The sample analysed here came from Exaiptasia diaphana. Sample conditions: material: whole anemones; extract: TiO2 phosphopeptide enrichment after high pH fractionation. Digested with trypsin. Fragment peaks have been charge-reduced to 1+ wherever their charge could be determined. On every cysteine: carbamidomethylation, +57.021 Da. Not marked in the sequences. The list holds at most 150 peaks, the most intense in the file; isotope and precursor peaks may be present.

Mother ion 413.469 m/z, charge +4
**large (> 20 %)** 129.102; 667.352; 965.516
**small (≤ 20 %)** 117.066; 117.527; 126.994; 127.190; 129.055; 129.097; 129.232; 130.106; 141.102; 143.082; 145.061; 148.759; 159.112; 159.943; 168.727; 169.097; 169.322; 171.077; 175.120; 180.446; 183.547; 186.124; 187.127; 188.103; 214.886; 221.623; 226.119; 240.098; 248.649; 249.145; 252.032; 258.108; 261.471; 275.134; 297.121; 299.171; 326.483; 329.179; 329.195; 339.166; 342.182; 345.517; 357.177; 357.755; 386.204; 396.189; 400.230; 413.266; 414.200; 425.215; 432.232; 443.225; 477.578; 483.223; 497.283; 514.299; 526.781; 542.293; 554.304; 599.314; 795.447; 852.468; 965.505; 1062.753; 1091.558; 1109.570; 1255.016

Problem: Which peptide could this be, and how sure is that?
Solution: GKP(+15.99)GSVGSP(+15.99)GKP(+15.99)GPAGPR - highly likely

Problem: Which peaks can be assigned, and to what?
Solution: int(GS-CO) at 117.066; int(P(+15.99)G-CO) at 143.082; int(GS) at 145.061; b2-NH3 at 169.097; int(P(+15.99)G) at 171.077; y1 at 175.120; b2 at 186.124; b2 M+1 at 187.127; int(GPA) at 226.119; int(P(+15.99)GS-H2O) at 240.098; y5^2 at 249.145; int(P(+15.99)GS) at 258.108; b3 at 299.171; y3 at 329.195; b4-NH3 at 339.166; int(P(+15.99)GSV) at 357.177; int(KP(+15.99)GS) at 386.204; int(P(+15.99)GPAG) at 396.189; y4 at 400.230; int(P(+15.99)GSVG) at 414.200; b5-H2O at 425.215; b5 at 443.225; y5 at 497.283; a6 at 514.299; y11^2 at 526.781; b6 at 542.293; y6 at 554.304; b7 at 599.314; y7 at 667.352; y8 at 795.447; y9 at 852.468; y10 at 965.516; y12-H2O at 1091.558; y12 at 1109.570

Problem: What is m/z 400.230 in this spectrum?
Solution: m/z 400.230 represents y4, namely the last 4 residues (AGPR), charge 1+.

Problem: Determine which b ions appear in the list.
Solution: b2, b3, b5, b6 and b7.